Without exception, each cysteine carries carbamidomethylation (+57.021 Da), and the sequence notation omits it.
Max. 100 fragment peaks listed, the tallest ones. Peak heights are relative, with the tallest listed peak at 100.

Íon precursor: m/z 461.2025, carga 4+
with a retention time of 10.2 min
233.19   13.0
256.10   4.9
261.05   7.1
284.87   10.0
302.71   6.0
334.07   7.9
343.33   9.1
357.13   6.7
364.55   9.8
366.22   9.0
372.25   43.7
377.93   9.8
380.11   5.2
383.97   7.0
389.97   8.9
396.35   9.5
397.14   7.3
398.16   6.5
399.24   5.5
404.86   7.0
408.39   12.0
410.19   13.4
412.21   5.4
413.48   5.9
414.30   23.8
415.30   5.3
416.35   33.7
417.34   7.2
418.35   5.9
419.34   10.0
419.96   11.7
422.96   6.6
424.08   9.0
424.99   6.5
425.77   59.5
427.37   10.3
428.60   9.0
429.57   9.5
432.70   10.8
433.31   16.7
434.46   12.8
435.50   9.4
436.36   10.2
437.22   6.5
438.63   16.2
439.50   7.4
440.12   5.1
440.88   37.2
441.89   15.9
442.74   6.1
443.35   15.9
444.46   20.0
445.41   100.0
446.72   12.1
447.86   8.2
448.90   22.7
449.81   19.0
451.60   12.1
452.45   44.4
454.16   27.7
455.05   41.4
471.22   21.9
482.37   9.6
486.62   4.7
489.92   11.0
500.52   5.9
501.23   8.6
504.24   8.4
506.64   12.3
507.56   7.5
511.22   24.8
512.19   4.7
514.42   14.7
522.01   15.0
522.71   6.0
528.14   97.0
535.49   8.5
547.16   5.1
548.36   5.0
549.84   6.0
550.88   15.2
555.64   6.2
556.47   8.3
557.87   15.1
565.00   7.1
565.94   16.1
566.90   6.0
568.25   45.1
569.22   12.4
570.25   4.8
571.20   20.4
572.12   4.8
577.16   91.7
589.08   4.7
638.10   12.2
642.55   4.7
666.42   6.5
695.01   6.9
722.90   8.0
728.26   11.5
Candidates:
* LFHGGKSHYSCGGCM[Oxidation]K 99%
Molecular formula: C77H116N24O23S3 | Monoisotopic mass: 1840.7807 Da | Precursor mass error: +0.1 ppm | Bonds covered: 10 of 15 | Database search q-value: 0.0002 | Precursor neutral mass: 1840.781 Da | Order taken from the database: G5-H8, C14-K16
Ion assignments: 454.16 (y3); 511.22 (y4); 568.25 (y5); 728.26 (y6); 489.92 (y8 2+); 722.90 (y13 2+); 528.14 (y14 3+); 577.16 (y15 3+); 261.05 (b2); 455.05 (b4); 432.70 (b8 2+); 514.42 (b9 2+); 557.87 (b10 2+); 372.25 (b10 3+); 425.77 (b11 3+); 233.19 (a2); 569.22 (y5 13C)

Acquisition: Sample conditions: run type: standard; material: synthetic tryptic peptide pool. Data were collected with CID fragmentation on Orbitrap Fusion ETD. The fragment scans are low resolution (about ±0.5 m/z). The peptides are synthetic standards.